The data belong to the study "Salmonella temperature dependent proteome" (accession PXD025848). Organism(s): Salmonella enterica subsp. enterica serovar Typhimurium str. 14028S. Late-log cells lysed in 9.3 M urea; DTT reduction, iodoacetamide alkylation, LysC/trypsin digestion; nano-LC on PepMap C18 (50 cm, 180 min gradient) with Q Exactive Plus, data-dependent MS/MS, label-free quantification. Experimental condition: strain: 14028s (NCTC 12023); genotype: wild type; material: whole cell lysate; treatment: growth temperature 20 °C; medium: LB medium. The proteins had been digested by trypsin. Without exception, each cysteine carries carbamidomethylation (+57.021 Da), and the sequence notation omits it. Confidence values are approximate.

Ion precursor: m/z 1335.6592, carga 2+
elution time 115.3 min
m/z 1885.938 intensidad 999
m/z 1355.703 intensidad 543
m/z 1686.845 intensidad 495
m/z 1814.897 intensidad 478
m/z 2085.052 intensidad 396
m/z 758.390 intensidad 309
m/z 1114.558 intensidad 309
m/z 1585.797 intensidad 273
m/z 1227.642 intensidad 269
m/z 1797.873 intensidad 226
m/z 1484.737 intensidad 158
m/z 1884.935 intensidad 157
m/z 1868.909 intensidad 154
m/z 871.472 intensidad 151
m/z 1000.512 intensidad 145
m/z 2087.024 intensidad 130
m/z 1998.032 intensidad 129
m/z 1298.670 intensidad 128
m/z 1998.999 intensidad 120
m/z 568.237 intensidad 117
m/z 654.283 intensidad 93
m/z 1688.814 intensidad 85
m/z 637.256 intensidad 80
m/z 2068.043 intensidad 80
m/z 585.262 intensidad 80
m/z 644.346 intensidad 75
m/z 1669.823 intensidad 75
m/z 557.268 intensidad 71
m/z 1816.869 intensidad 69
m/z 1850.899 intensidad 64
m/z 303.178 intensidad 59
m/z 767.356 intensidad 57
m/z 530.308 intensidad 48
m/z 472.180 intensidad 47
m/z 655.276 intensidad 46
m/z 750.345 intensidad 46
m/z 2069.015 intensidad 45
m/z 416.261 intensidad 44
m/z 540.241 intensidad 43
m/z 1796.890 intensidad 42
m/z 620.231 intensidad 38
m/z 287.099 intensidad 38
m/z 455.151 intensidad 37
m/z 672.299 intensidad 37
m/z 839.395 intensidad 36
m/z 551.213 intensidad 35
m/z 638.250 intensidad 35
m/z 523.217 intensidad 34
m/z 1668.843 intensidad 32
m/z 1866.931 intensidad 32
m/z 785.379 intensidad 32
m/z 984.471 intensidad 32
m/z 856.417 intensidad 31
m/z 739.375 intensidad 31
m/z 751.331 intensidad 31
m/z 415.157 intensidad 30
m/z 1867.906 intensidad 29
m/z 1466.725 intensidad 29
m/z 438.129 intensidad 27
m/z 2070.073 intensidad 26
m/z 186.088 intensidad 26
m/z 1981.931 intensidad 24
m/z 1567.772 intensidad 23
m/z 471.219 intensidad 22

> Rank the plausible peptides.
NANDGISIAQTTEGALNEINNNLQR (high)

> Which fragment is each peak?
ion	m/z
b2	186.088
internal NDG	287.099
y2	303.178
b4	415.157
y3	416.261
b5-NH3	455.151
internal NEIN	471.219
b5	472.180
y4	530.308
a6	557.268
b6-NH3	568.237
b6	585.262
y5	644.346
b7-H2O	654.283
b7-NH3	655.276
b7	672.299
y6	758.390
b8	785.379
b9-NH3	839.395
b9	856.417
y7	871.472
b10	984.471
y8	1000.512
y9	1114.558
y10	1227.642
y11	1298.670
y12	1355.703
y13-H2O	1466.725
y13	1484.737
y14-H2O	1567.772
y14	1585.797
y15-H2O	1668.843
y15-NH3	1669.823
y15	1686.845
y16-H2O	1796.890
y16-NH3	1797.873
y16	1814.897
y17-H2O	1867.906
y17-NH3	1868.909
y17	1885.938
y18	1998.999
y19-H2O	2068.043
y19-NH3	2069.015

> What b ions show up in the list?
b2, b4, b5, b6, b7, b8, b9 and b10.

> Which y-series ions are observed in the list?
y2, y3, y4, y5, y6, y7, y8, y9, y10, y11, y12, y13, y14, y15, y16, y17 and y18.

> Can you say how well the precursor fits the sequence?
Expected m/z 1335.6575; deviation +1.3 ppm.